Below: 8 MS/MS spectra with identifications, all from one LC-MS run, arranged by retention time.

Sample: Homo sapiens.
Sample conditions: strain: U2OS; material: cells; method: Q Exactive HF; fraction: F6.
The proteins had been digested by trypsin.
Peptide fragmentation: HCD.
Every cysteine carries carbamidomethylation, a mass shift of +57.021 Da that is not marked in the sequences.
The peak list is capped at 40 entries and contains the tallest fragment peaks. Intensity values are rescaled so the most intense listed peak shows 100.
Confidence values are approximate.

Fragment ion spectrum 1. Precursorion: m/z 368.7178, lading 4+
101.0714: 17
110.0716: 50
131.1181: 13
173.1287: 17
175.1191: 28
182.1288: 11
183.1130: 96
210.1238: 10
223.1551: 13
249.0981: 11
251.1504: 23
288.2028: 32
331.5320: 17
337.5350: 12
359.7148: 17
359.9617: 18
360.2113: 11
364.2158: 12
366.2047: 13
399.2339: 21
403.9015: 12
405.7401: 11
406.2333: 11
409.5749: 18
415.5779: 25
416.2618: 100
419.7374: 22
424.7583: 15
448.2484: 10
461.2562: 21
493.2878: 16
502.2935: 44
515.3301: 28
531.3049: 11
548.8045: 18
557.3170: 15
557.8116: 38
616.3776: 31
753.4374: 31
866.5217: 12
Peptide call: QVLQHLHTVQLR (prob. 99%)
Peak identities:
- 101.0714: a1
- 110.0716: imm(H)
- 175.1191: y1
- 210.1238: b2-H2O
- 223.1551: internal HL-CO
- 251.1504: internal HL
- 288.2028: y2
- 360.2113: b6^2
- 364.2158: parent-H2O^4
- 399.2339: y3-NH3
- 415.5779: y10^3
- 416.2618: y3
- 419.7374: b7-H2O^2
- 424.7583: y7-H2O^2
- 493.2878: y8-H2O^2
- 502.2935: y8^2
- 515.3301: y4
- 557.3170: y9-H2O^2
- 557.8116: y9-NH3^2
- 616.3776: y5
- 753.4374: y6
- 866.5217: y7

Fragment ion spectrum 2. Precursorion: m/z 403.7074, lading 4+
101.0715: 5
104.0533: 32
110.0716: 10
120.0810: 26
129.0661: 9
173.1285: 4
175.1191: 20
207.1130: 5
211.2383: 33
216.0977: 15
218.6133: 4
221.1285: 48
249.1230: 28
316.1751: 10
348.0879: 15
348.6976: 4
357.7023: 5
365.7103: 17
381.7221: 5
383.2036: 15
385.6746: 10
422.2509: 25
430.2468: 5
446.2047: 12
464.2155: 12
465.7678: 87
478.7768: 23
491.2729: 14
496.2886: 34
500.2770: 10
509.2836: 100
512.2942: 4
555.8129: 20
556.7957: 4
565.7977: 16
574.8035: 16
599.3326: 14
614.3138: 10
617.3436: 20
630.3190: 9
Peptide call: TFSQMSSLVYHRR (prob. 99%)
Peak identities:
- 101.0715: imm(Q)
- 104.0533: imm(M)
- 110.0716: imm(H)
- 120.0810: imm(F)
- 175.1191: y1
- 216.0977: internal SQ
- 221.1285: a2
- 249.1230: b2
- 316.1751: y4^2
- 365.7103: y5^2
- 422.2509: y6^2
- 446.2047: b4-H2O
- 464.2155: b4
- 465.7678: y7^2
- 500.2770: y8-H2O^2
- 509.2836: y8^2
- 565.7977: y9-H2O^2
- 574.8035: y9^2
- 614.3138: y4-NH3
- 630.3190: y10-NH3^2

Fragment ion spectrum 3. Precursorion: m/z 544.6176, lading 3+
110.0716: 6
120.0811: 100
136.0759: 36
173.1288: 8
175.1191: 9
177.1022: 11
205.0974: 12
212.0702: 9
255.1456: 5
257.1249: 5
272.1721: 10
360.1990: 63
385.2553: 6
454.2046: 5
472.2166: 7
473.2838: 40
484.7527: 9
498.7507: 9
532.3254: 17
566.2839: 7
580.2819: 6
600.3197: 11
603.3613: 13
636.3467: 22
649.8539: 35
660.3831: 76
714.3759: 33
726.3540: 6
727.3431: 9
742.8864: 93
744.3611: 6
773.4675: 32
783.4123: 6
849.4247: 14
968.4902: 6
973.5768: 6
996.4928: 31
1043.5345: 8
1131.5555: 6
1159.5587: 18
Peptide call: FGEVRPYFYLGGAR (prob. 99%)
Peak identities:
- 120.0811: imm(F)
- 136.0759: imm(Y)
- 175.1191: y1
- 177.1022: a2
- 205.0974: b2
- 360.1990: y4
- 473.2838: y5
- 498.7507: b8^2
- 580.2819: b9^2
- 600.3197: y10^2
- 636.3467: y6
- 649.8539: y11^2
- 714.3759: y12^2
- 742.8864: y13^2
- 783.4123: y7
- 849.4247: b7
- 996.4928: b8
- 1043.5345: y9
- 1131.5555: a9
- 1159.5587: b9

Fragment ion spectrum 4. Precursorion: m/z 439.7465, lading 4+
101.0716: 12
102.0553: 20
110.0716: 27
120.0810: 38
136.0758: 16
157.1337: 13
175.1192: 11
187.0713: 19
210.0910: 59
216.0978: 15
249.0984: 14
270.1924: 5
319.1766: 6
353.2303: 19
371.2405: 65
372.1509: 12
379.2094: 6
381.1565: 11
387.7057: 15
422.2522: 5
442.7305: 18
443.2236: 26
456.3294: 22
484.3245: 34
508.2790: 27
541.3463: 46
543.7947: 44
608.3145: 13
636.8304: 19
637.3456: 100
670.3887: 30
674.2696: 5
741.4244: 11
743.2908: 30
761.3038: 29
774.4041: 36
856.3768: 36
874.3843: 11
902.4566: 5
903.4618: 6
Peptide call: RLTLGEALQHPFFAR (prob. 99%)
Peak identities:
- 101.0716: imm(Q)
- 102.0553: imm(E)
- 110.0716: imm(H)
- 120.0810: imm(F)
- 175.1192: y1
- 187.0713: internal GE
- 270.1924: b2
- 319.1766: y5^2
- 353.2303: b3-H2O
- 371.2405: b3
- 379.2094: internal LQH
- 387.7057: y6^2
- 443.2236: y7-NH3^2
- 456.3294: a4
- 484.3245: b4
- 508.2790: y8^2
- 541.3463: b5
- 543.7947: y9^2
- 608.3145: y10^2
- 636.8304: y11^2
- 637.3456: y5
- 670.3887: b6
- 741.4244: b7
- 774.4041: y6
- 902.4566: y7

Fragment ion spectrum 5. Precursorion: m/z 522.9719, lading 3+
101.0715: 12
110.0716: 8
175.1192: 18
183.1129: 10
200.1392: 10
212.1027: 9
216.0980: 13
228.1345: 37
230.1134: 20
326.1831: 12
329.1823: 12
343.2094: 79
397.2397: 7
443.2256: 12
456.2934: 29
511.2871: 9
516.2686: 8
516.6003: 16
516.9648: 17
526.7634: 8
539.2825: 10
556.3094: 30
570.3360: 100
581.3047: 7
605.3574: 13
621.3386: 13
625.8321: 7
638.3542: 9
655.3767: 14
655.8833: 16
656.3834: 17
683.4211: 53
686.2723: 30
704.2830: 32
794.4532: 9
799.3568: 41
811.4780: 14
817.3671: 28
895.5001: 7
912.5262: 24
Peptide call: LNTNLVTQLNIPAR (prob. 99%)
Peak identities:
- 101.0715: imm(Q)
- 175.1192: y1
- 200.1392: a2
- 212.1027: internal TQ-H2O
- 216.0980: internal NT
- 228.1345: b2
- 230.1134: internal TQ
- 326.1831: y3-NH3
- 329.1823: b3
- 343.2094: y3
- 443.2256: b4
- 456.2934: y4
- 516.9648: parent-H2O^3
- 539.2825: b5-NH3
- 556.3094: b5
- 570.3360: y5
- 638.3542: b6-NH3
- 655.3767: b6
- 683.4211: y6
- 794.4532: y7-NH3
- 811.4780: y7
- 895.5001: y8-NH3
- 912.5262: y8

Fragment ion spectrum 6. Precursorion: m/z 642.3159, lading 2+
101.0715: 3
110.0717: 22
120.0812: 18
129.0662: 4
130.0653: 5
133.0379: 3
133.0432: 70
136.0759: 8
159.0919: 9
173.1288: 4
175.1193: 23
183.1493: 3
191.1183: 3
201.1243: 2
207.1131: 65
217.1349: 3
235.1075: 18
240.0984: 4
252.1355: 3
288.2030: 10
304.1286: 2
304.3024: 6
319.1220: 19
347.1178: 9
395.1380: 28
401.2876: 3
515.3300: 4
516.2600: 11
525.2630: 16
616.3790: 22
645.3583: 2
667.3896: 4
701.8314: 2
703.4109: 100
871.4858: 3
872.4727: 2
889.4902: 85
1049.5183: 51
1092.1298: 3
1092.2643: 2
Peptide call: SFCWSTNLIR (prob. 99%)
Peak identities:
- 120.0812: imm(F)
- 133.0432: imm(C(cam))
- 159.0919: imm(W)
- 175.1193: y1
- 207.1131: a2
- 235.1075: b2
- 288.2030: y2
- 319.1220: internal CW-CO
- 347.1178: internal CW
- 395.1380: b3
- 401.2876: y3
- 515.3300: y4
- 516.2600: y8-H2O^2
- 525.2630: y8^2
- 616.3790: y5
- 703.4109: y6
- 871.4858: y7-H2O
- 889.4902: y7
- 1049.5183: y8

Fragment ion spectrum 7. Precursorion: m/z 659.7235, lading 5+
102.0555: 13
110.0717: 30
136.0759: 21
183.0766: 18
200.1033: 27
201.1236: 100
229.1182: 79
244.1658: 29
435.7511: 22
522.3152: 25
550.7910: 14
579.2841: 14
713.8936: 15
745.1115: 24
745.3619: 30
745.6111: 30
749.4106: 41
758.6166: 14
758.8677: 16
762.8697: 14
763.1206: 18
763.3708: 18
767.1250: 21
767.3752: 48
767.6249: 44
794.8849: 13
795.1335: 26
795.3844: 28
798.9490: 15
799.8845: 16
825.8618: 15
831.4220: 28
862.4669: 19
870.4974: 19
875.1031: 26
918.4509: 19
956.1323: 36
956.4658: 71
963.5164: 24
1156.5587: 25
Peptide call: VEAQNEMGQHIHCYVAALAAHTTFLEQPK selected as M+1 (prob. 85%)
Peak identities:
- 102.0555: imm(E)
- 110.0717: imm(H)
- 136.0759: imm(Y)
- 200.1033: internal AQ
- 201.1236: a2
- 229.1182: b2
- 244.1658: y2
- 550.7910: y9^2
- 713.8936: y13^2
- 749.4106: y14^2
- 798.9490: y15^2
- 831.4220: y22^3
- 862.4669: y7
- 875.1031: y23^3
- 956.1323: y25^3
- 956.4658: y25^3 isotope
- 963.5164: y8

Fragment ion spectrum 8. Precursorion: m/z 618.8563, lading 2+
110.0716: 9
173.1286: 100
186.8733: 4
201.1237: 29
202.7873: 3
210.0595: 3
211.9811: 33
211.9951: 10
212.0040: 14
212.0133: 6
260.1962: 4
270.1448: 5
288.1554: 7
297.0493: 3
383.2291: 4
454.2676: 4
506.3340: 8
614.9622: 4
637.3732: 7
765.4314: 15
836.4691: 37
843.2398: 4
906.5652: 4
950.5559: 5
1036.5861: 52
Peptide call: SISLAQMFVIK (prob. 99%)
Peak identities:
- 173.1286: a2
- 201.1237: b2
- 260.1962: y2
- 270.1448: b3-H2O
- 288.1554: b3
- 383.2291: b4-H2O
- 454.2676: b5-H2O
- 506.3340: y4
- 637.3732: y5
- 765.4314: y6
- 836.4691: y7
- 1036.5861: y9